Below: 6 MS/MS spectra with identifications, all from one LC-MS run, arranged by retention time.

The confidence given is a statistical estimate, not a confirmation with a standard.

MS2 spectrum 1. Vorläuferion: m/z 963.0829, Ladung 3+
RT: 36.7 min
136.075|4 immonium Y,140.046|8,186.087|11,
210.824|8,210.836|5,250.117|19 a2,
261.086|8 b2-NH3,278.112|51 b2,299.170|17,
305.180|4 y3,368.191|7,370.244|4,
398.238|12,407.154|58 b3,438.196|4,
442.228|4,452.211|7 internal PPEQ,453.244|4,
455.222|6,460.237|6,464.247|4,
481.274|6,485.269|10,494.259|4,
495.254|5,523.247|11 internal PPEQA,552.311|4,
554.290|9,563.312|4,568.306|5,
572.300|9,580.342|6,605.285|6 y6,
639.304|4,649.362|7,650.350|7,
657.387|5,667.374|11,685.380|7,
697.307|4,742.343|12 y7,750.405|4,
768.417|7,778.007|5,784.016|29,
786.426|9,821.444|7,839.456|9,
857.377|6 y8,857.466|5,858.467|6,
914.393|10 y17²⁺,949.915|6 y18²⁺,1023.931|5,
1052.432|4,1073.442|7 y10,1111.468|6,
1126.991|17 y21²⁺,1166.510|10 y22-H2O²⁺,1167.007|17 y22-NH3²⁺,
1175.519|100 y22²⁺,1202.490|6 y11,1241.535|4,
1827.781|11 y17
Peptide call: NYEMPPEQAPTNEALESEDHGNEGTK
Reliability: strong, 90%
Mass error: +0.6 ppm; Backbone bonds with an ion: 12 of 25; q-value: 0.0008

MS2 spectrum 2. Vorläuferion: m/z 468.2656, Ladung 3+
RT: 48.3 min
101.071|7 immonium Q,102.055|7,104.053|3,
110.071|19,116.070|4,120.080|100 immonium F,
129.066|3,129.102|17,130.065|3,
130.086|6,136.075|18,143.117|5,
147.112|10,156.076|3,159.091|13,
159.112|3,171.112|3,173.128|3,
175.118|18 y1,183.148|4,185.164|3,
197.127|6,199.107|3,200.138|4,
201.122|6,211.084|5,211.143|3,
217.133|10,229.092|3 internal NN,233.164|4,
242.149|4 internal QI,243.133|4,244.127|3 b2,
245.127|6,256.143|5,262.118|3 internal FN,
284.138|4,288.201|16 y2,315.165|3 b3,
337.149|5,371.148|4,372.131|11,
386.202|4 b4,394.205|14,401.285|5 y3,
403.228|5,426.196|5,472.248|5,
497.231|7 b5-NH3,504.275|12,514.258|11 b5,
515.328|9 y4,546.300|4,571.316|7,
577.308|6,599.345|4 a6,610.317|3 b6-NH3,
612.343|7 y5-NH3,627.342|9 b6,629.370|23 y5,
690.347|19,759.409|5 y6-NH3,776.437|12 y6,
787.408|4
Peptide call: KDAAQIFNNILR
Reliability: very strong, 99%
Mass error: +1.5 ppm; Backbone bonds with an ion: 10 of 11; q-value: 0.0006

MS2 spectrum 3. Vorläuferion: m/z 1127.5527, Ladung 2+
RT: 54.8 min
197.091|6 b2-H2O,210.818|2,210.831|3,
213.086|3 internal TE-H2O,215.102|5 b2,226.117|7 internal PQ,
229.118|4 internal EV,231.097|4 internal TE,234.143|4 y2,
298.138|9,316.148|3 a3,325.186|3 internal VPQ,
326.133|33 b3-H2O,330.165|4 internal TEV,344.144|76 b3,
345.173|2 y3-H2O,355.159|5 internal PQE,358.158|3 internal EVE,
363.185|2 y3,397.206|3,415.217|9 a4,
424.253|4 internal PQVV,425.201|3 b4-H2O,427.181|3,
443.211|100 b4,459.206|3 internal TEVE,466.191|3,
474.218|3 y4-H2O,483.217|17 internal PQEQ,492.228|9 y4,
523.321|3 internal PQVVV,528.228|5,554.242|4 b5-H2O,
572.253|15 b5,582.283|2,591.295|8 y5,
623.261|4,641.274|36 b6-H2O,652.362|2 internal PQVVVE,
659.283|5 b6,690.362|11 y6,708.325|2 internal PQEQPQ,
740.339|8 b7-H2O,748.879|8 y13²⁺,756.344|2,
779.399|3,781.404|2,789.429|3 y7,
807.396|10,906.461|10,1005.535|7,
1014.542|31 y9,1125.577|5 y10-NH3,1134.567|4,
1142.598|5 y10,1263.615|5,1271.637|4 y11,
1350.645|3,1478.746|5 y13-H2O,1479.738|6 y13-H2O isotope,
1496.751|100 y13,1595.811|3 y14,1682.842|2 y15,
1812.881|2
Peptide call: [+42.0106]-ATEVESVPQEQPQVVVEESK
Reliability: very strong, 99%
Mass error: -4.6 ppm; Backbone bonds with an ion: 15 of 19; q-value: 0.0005

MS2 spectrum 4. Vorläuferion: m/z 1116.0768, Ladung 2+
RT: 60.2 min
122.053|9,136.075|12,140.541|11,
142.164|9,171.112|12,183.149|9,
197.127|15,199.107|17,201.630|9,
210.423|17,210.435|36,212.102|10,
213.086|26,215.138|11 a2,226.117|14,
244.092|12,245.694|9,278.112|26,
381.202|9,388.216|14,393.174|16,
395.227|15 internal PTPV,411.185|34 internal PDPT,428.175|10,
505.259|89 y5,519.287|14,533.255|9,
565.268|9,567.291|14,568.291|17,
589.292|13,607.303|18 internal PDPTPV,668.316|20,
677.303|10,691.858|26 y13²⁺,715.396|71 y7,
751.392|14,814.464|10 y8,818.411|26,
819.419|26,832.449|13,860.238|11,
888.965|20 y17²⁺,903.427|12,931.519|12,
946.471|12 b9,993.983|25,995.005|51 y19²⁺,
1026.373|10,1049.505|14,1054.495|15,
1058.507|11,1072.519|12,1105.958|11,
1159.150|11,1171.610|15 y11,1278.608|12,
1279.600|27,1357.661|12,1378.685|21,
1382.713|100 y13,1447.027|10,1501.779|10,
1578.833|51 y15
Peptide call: ELPDPTPVPNVEEVPIPSSSK
Reliability: strong, 90%
Mass error: +1.0 ppm; Backbone bonds with an ion: 9 of 20; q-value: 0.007

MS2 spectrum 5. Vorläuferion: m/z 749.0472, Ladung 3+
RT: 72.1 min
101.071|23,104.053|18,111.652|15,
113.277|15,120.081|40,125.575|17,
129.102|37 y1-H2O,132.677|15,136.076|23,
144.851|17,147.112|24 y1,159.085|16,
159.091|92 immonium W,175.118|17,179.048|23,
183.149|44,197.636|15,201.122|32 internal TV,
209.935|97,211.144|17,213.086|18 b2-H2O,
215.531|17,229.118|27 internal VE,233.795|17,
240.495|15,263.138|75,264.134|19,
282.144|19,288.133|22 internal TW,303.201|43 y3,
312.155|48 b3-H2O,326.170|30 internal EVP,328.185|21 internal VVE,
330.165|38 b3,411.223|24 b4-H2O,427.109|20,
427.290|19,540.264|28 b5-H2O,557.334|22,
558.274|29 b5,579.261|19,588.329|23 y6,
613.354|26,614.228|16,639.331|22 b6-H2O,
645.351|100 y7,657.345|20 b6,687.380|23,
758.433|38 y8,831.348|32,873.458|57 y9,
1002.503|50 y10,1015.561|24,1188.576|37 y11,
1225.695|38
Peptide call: ETVVEVPTTTWEDIGGLDGVK
Reliability: very strong, 99%
Mass error: +1.6 ppm; Backbone bonds with an ion: 11 of 20; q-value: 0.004

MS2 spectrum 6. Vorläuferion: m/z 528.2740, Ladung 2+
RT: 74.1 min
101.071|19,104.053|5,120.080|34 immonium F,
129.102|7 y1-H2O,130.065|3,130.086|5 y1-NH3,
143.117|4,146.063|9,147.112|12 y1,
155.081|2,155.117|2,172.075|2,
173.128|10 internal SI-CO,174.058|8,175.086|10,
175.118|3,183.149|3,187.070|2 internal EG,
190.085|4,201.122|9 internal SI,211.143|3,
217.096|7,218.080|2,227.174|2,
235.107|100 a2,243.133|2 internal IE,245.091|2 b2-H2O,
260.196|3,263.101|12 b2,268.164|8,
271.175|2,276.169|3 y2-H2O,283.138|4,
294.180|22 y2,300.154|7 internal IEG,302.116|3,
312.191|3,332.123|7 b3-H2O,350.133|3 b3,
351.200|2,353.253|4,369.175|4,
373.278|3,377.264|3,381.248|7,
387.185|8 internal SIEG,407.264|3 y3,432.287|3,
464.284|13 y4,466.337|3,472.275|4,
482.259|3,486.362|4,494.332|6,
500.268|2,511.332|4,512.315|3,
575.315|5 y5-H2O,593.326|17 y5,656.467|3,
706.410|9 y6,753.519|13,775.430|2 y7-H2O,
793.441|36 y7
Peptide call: DFSIEGLFK
Reliability: very strong, 99%
Mass error: -0.1 ppm; Backbone bonds with an ion: 7 of 8; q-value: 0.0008

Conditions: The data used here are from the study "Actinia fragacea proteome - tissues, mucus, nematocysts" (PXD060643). This sample is of Actinia fragacea origin. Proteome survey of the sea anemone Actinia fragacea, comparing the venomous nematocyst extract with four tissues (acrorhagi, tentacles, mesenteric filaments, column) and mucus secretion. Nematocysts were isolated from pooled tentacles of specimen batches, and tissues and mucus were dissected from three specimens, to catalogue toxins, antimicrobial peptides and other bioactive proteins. Sample details: extract: SDT buffer protein extract, trypsin digest. Enzyme used for proteolysis: trypsin. Mass spectrometer: Q Exactive HF.